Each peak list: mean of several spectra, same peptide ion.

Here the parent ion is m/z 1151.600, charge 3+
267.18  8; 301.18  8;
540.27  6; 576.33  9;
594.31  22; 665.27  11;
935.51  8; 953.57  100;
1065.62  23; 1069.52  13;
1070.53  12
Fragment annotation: {"1065.62": "y10", "1069.52": "b11", "935.51": "y9-NH3"}
Rank 1: IIATKPADGAMINYVEGDM[Oxidation]FSFIPPAQTVVLK
Estimated probability: 50%
Not ruled out: IIATKPADGAM[Oxidation]INYVEGDMFSFIPPAQTVVLK, probability 10%; something unlisted, probability 40%

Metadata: The sample material stems from Zea mays. The experiment used HCD for fragmentation. Fragments were measured at unit resolution, so match them within 0.5 m/z.